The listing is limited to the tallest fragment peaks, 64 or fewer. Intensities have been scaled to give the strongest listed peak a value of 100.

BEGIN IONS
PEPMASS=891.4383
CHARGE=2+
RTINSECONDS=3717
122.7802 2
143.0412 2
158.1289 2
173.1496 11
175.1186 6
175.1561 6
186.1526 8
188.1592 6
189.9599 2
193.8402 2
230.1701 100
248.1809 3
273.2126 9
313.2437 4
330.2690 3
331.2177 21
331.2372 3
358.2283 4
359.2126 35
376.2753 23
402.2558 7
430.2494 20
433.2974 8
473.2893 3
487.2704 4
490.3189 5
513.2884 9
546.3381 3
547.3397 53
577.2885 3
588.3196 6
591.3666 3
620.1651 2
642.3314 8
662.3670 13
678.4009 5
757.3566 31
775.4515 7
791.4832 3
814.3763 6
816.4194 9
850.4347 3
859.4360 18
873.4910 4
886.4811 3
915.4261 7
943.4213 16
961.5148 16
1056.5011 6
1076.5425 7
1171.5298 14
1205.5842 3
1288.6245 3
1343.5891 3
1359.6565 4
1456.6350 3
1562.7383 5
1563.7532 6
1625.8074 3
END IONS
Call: (+229.16)-EAM(+15.99)EDGEIDGNK(+229.16) (near certain)
Calculated mass: 1780.8555 Da
Error: +3.7 ppm
Intensity explained: 74%
Bond coverage: 10 of 11
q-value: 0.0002
Protein: Nucleolin (NCL, P19338)
Taxon: Homo sapiens
Measured neutral mass: 1780.862 Da
Stretches of unproven order: G6-E7
Fragment ions:
230.1701	intact tag
547.3397	y3
359.2126	b1
757.3566	b5-CH4SO
376.2753	y1
331.2177	a1
430.2494	b2
859.4360	precursor-CH4SO 2+
943.4213	b7-CH4SO
961.5148	y7
1171.5298	b9-CH4SO
662.3670	y4
513.2884	b3-CH4SO
642.3314	b4-CH4SO
402.2558	a2
775.4515	y5
1076.5425	y8
814.3763	b6-CH4SO
1056.5011	b8-CH4SO
490.3189	y2
1359.6565	y11-CH4SO
1288.6245	y10-CH4SO
473.2893	y2-NH3
1205.5842	y9
886.4811	y6-H2O
577.2885	b3

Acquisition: Derived from Homo sapiens. Experimental condition: strain: KKU-055; material: biliary tract cancer cells; extract: whole proteome. Proteins were cut into peptides with trypsin. The experiment used Q Exactive as its mass spectrometer.